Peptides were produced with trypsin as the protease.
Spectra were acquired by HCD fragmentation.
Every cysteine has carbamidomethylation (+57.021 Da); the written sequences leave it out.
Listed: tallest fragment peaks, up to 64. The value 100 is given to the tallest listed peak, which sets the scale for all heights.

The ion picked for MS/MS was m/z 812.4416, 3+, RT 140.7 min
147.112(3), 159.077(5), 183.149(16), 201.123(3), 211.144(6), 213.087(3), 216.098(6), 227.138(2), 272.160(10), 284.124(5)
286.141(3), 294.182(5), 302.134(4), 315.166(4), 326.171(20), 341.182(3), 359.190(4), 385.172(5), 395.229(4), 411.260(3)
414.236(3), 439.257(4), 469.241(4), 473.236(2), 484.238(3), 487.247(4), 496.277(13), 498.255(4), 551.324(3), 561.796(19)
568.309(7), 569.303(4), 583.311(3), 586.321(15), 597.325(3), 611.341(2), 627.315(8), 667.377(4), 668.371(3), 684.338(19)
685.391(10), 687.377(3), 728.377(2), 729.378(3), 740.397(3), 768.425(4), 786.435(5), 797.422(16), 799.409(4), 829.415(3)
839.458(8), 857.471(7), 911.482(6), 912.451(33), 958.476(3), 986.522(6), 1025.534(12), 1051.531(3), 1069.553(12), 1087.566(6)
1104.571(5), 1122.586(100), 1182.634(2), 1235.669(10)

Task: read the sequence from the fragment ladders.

The precursor, m/z 812.4416 with charge state 3+, has neutral mass 2434.303 Da.

The y series is read from the C-terminus and starts from water plus a proton (19.018):
y1 147.112: +128.094 = K
y2 294.182: +147.070 = F
y3 395.229: +101.047 = T
y4 496.277: +101.048 = T
y5 627.315: +131.038 = M
y6 684.338: +57.023 = G
y7 797.422: +113.084 = L/I
y8 912.451: +115.029 = D
y9 1025.534: +113.083 = L/I
y10 1122.586: +97.052 = P
y11 1235.669: +113.083 = L/I
Whole peptide (MH+) minus the last y ion: 1199.64 = unidentified residues

b series, read from the N-terminus, starting from a proton (1.007):
b2 159.077: +158.070 = a gap that fits A + S, or G + T (order open)
b3 272.160: +113.083 = L/I
b4 359.190: +87.030 = S
b5 487.247: +128.057 = Q
b6 586.321: +99.074 = V
b7 685.391: +99.070 = V
b8 786.435: +101.044 = T
b9 857.471: +71.036 = A
b10 986.522: +129.051 = E
b11 1087.566: +101.044 = T

b 1087.566 plus y 1235.669 differs from the neutral mass plus two protons by 113.08 = L/I

So far the sequence reads {158.070}LSQVVTAETLLPLDLGMTTFK, with masses in place of the unread parts. Mass does not tell L from I, so L stands for either.

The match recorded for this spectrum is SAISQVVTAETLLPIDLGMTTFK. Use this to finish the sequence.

158.070 Da is SA, whose residues add up to 158.069.
Whole peptide: calculated 2434.303 Da, measured 2434.303.

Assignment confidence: very strong
Assignments: {"y1": 147.112, "b2": 159.077, "internal-LP-CO": 183.149, "internal-IS": 201.123, "internal-LP": 211.144, "internal-SQ": 216.098, "b3": 272.160, "internal-TAE-H2O": 284.124, "internal-DLG": 286.141, "y2": 294.182, "internal-TAE": 302.134, "internal-SQV": 315.166, "internal-PID": 326.171, "b4-H2O": 341.182, "b4": 359.190, "y3": 395.229, "internal-SQVV": 414.236, "internal-LPID": 439.257, "b5-H2O": 469.241, "b5": 487.247, "y4": 496.277, "y10++": 561.796, "b6-H2O": 568.309, "b6": 586.321, "y5": 627.315, "b7-H2O": 667.377, "y6": 684.338, "b7": 685.391, "b8-H2O": 768.425, "b8": 786.435, "y7": 797.422, "b9-H2O": 839.458, "b9": 857.471, "y8": 912.451, "b10": 986.522, "y9": 1025.534, "b11-H2O": 1069.553, "b11": 1087.566, "y10-H2O": 1104.571, "y10": 1122.586, "b12-H2O": 1182.634, "y11": 1235.669}